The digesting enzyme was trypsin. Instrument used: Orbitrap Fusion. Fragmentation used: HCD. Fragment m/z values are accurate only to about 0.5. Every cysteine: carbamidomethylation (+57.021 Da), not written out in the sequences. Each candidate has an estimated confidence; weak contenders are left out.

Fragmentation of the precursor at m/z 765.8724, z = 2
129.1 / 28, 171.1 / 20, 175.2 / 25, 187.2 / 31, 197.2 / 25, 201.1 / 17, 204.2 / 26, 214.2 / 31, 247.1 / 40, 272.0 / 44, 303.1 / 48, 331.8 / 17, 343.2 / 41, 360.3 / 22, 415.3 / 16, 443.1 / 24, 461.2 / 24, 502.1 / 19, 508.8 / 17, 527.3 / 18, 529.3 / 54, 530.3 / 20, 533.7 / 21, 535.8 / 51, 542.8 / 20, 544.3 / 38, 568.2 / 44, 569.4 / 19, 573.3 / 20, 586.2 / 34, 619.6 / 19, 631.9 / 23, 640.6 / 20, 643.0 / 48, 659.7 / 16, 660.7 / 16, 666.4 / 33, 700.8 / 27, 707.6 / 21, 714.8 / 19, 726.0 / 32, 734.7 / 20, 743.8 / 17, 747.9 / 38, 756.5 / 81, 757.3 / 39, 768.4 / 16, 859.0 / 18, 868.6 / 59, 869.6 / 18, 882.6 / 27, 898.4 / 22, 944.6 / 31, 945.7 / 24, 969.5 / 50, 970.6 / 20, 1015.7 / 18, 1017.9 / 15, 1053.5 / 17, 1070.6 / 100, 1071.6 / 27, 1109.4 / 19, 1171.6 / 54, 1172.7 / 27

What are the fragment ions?
ion	m/z
y1	175.2
b2	247.1
y3	343.2
b3	360.3
b4-H2O	443.1
b4	461.2
y4	529.3
y4 isotope	530.3
y9++	535.8
b5-H2O	544.3
y10++	586.2
y11++	643.0
y5	666.4
y7	868.6
y7 isotope	869.6
y8	969.5
y8 isotope	970.6
y9-NH3	1053.5
y9	1070.6
y9 isotope	1071.6
y10	1171.6
y10 isotope	1172.7

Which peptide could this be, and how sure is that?
MDLTTTTTHWAPR
Match probability: 99%

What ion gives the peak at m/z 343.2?
It is y3 at m/z 343.2: the last 3 residues (APR), charge 1+.

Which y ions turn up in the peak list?
y1, y3, y4, y5, y7, y8, y9, y10 and y11.

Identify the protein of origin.
DoxX family protein (TK0001_6022, A0A2N9AZ35), residues 1 to 13; number of other genes with the same peptide: 2.

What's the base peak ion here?
m/z 1070.6 is identified as y9, representing the last 9 residues (TTTTHWAPR), charge 1+.